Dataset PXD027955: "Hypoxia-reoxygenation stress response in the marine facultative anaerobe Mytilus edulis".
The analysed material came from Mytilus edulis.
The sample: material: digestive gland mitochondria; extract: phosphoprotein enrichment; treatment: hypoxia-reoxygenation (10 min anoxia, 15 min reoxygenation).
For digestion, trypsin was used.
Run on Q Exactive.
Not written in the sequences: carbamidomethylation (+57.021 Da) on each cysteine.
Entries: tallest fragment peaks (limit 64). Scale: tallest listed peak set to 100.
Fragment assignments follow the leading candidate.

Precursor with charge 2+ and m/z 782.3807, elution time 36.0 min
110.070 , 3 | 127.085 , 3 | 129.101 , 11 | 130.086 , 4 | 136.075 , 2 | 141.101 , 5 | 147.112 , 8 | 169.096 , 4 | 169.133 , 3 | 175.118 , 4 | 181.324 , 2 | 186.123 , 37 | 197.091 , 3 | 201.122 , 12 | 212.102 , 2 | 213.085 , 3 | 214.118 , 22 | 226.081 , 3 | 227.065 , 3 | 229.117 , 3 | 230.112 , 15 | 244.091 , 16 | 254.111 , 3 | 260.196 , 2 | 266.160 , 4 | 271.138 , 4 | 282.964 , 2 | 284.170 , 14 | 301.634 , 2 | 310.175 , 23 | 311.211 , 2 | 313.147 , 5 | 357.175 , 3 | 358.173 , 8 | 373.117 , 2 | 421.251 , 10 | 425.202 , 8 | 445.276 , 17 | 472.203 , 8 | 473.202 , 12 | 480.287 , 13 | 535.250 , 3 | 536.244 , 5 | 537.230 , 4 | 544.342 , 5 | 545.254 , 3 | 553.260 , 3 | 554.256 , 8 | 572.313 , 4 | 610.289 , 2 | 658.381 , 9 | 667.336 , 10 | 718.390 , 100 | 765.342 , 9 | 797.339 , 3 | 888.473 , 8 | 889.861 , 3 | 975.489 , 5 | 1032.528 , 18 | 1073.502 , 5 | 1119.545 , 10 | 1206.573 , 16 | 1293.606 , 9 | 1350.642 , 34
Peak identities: y1+ +K 147.112 | y2+ +L 260.196 | y4+ +GQ 445.276 | y5+ +V 544.342 | y6+ +N 658.381 | y8+ +TE 888.473 | y9+ +S 975.489 | y10+ +G 1032.528 | y11+ +S 1119.545 | y12+ +S 1206.573 | y13+ +S 1293.606 | y14+ +G 1350.642 | b2+ +NV 214.118 | b3+ +G 271.138 | b4+ +S 358.173 | y1-H2O+ 129.101 | y1-NH3+ 130.086 | b2-NH3+ 197.091 | b3-NH3+ 254.111 | a2+ 186.123
Sequence: NVGSSSGSTENVGQLK
Match confidence: very high
Elemental formula: C62H106N20O27 | Mass error: -4.3 ppm | Explained intensity: 40% | Bonds covered: 12 of 15 | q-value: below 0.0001 | Protein match: GPR89 (MEDL_41809, A0A8S3TD72) | Residues: 591-606 | Taxon: Mytilus edulis